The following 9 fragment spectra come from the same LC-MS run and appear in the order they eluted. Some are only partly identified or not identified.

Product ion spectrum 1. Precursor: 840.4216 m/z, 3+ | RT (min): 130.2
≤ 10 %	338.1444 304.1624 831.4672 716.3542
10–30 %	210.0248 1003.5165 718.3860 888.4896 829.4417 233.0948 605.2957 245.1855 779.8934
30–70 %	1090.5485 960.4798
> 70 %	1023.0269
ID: TGDNKTVIMPNGSLSN[Deamidated]GIITNTNR as its M+1 isotope - high
Protein: Small-conductance mechanosensitive channel (PP_1353, Q88N63) | Precursor neutral mass: 2518.243 Da (M+1 peak) | Stretches of unproven order: T1-V7, P10-L14, T20-R24
Fragment ions: 1090.55 is y10 | 960.48 is b9 | 1003.52 is y9 | 718.39 is y6 | 888.49 is y8 | 829.44 is b8 | 605.30 is y5 | 779.89 is y15++ | 831.47 is y7 | 716.35 is b7

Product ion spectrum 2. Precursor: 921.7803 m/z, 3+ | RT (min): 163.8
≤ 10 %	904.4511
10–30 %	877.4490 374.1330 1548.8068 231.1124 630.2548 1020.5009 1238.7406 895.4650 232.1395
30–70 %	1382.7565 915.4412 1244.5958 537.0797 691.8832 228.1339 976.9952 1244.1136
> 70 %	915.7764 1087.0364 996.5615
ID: QFDAQGYYYSAEQSKPDHLVFLR as its M+1 isotope - low
Precursor neutral mass: 2762.319 Da (M+1 peak)
Fragment ions: 915.78 is p-NH3+++ | 1087.04 is y18++ | 996.56 is y8 | 915.44 is p-H2O+++ | 977.00 is y16++ | 374.13 is b3-NH3 | 630.25 is b6-NH3 | 895.47 is y15++

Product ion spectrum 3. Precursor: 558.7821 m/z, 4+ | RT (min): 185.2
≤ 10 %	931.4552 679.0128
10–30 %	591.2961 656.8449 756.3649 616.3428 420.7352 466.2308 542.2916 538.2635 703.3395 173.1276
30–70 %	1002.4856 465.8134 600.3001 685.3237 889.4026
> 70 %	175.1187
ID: RRDILADEETLYAFYEAR as its M+1 isotope - high
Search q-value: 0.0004 | Protein: RNA helicase (hrpA, Q88EC0) | Precursor neutral mass: 2231.099 Da (M+1 peak) | Stretches of unproven order: R1-D7, E8-T10, Y15-A17
Fragment ions: 175.12 is y1 | 600.30 is b10++ | 685.32 is y5 | 591.30 is b10-H2O++ | 656.84 is b11++ | 756.36 is y6 | 420.74 is b7++ | 538.26 is y4

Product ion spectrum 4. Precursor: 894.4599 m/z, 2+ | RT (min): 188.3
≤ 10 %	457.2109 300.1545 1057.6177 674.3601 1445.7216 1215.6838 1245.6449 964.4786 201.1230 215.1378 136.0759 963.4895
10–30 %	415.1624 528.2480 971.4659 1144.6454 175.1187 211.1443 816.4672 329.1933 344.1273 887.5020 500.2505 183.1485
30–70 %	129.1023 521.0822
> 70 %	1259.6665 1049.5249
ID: LPMDAPLPSYDDALLR as its M+1 isotope - high
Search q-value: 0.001 | Protein: N-acetylmuramate/N-acetylglucosamine kinase (amgK, Q88QT3) | Precursor neutral mass: 1786.905 Da (M+1 peak) | Stretches of unproven order: L1-P2, P6-L7, P8-L15
Fragment ions: 1259.67 is y11 | 1049.52 is y9 | 415.16 is internal PMDA | 528.25 is b5 | 175.12 is y1 | 211.14 is b2 | 344.13 is internal PMD | 500.25 is a5 | 183.15 is a2 | 457.21 is b4 | 300.15 is internal DAL | 1445.72 is y13 | 136.08 is Y immonium

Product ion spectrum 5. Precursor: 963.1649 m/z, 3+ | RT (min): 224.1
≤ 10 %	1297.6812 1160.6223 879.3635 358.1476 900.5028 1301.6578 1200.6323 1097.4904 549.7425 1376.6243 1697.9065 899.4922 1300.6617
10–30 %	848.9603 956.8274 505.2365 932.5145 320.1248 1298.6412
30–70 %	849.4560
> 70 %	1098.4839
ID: NGWQSTHTVVEVLHHDLPFLVDSVR as its M+2 isotope - low
Precursor neutral mass: 2886.473 Da (M+2 peak)
Fragment ions: 932.51 is y8 | 1297.68 is y11 | 1160.62 is y10 | 358.15 is b3 | 1200.63 is y21++

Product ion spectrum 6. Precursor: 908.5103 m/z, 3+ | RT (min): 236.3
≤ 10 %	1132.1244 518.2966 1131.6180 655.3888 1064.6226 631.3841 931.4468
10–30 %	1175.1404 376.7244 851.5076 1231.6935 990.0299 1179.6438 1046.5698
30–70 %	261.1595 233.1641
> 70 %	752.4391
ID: IFISGLLDITDNLKDGGVVPPANVVR as its M+1 isotope - high
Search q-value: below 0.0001 | Protein: NAD-specific glutamate dehydrogenase (gdhB, Q88L55) | Precursor neutral mass: 2722.509 Da (M+1 peak) | Stretches of unproven order: I1-F2, D8-K14, G16-V18, P21-R26
Fragment ions: 752.44 is y7 | 261.16 is b2 | 233.16 is a2 | 1175.14 is y23++ | 376.72 is y7++ | 851.51 is y8 | 1231.69 is y24++ | 990.03 is y19++ | 1179.64 is y12 | 1046.57 is y20++ | 1132.12 is y22++ M+1 | 518.30 is b5 | 1131.62 is y22++ | 655.39 is y6 | 1064.62 is y11 | 631.38 is b6

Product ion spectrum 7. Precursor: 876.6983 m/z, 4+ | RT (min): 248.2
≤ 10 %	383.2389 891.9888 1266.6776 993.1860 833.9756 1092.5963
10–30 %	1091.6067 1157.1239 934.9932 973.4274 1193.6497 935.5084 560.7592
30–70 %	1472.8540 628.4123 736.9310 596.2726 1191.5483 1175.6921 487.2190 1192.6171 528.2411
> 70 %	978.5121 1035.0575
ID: PNTQSPYNAFAMLLSSN[Deamidated]GHPVTPAELHGLLIGR - high
Precursor error: -0.7 ppm | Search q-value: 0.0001 | Protein: UPF0149 protein PP_5201 (PP_5201, Q88CI0) | Precursor neutral mass: 3502.764 Da | Stretches of unproven order: P1-S5, P6-A9, F10-A11, S16-N17, G18-H19, P20-T22, P23-L26, G28-R33
Fragment ions: 978.51 is y19++ | 1035.06 is y20++ | 1472.85 is y14 | 628.41 is y6 | 736.93 is y14++ | 1191.55 is b11 | 1175.69 is y11 | 528.24 is b5 | 1091.61 is y21++ | 1157.12 is y22++ | 934.99 is y18++ | 973.43 is b9 | 383.24 is y7++ | 833.98 is y16++

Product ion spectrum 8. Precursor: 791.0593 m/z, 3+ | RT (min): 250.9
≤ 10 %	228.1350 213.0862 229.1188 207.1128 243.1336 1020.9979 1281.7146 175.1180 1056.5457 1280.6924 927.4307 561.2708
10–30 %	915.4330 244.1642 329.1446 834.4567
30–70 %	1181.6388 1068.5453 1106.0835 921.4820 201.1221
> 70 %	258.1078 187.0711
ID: DAAASIDGEMQVLFSPMFSKPK as its M+2 isotope - high
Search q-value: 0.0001 | Protein: Uncharacterized protein (PP_5399, Q88BY8) | Precursor neutral mass: 2370.156 Da (M+2 peak) | Stretches of unproven order: D1-A2, S5-Q11, P16-K20, P21-K22
Fragment ions: 258.11 is b3 | 187.07 is b2 | 1181.64 is y10 | 1068.55 is y9 | 921.48 is y8 | 201.12 is internal SI | 244.16 is y2 | 329.14 is b4 | 834.46 is y7 | 228.14 is internal QV | 229.12 is internal ID | 1021.00 is y18++ | 1056.55 is y19++ | 1280.69 is y11

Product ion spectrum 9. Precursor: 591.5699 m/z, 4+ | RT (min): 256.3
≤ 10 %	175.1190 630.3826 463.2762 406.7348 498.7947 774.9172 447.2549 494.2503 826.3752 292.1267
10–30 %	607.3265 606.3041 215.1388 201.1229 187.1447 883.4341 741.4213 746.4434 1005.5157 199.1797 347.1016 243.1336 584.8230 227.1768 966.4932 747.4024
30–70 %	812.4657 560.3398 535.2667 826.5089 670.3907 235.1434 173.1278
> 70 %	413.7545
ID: RSELLAAAIAVIAQEGYAGATMR as its M+1 isotope - high
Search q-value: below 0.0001 | Protein: Transcriptional regulator, TetR family (PP_2824, Q88J25) | Precursor neutral mass: 2362.250 Da (M+1 peak) | Stretches of unproven order: R1-A6, V11-Y17, G19-M22
Fragment ions: 812.47 is b8 | 535.27 is y5 | 670.39 is b6 | 606.30 is y6 | 741.42 is b7 | 175.12 is y1 | 463.28 is b9++ | 406.73 is b8++ | 498.79 is b10++ | 292.13 is internal GYA

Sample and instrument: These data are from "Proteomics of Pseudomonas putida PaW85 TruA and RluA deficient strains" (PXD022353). Species: Pseudomonas putida KT2440. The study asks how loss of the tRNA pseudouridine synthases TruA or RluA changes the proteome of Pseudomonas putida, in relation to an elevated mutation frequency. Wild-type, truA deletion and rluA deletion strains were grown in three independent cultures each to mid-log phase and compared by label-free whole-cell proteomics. Sample conditions: strain: PaW85 (KT2440 isogenic); material: whole cells; genotype: wild type; medium: M9 glucose + casamino acids; time: mid-log phase. Digestion protease: trypsin. Run on LTQ Orbitrap XL.